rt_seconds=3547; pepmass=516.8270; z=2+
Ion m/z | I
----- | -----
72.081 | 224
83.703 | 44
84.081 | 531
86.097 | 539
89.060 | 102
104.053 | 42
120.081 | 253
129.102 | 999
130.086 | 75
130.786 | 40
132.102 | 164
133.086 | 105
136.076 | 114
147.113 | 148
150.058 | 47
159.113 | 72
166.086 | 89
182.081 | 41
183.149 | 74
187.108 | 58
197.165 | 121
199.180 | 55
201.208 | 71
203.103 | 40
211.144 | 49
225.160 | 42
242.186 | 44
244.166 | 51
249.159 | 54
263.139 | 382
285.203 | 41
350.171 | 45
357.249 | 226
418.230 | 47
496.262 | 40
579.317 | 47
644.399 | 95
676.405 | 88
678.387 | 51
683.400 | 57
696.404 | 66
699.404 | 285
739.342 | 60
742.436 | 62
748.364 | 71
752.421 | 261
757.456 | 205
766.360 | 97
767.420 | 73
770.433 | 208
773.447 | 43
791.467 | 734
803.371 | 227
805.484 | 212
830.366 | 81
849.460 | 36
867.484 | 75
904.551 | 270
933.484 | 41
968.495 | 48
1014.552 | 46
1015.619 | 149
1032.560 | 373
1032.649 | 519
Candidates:
#1 KIFSSLPLK 99%
Molecular formula: C50H85N11O12; Theoretical neutral mass: 1031.6379 Da; Mass error: +1.5 ppm; Intensity explained: 47%; Protein: Retroelement silencing factor 1 (RESF1, Q9HCM1); Location: 911-919; Organism: Homo sapiens; Observed mass: 1031.639 Da; Residues the ladder does not order: S4-L6, P7-L8
Fragment ions: 84.081 (imm. K-17), 86.097 (imm. L/I), 120.081 (imm. F), 129.102 (y1-18), 130.086 (y1-17), 147.113 (y1), 225.160 (b2-17), 242.186 (b2), 357.249 (y3), 644.399 (y6), 676.405 (b6), 791.467 (y7), 904.551 (y8), 1032.649 (prec)

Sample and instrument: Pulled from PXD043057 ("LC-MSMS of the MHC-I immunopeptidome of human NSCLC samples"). The biological material was derived from Homo sapiens. Sample conditions: material: lung tumor tissue; clinical group: non-small cell lung carcinoma; extract: MHC class I immunoprecipitation (W6/32), eluted peptides. Sample preparation did not include digestion with a protease. Note that the instrument was orbitrap.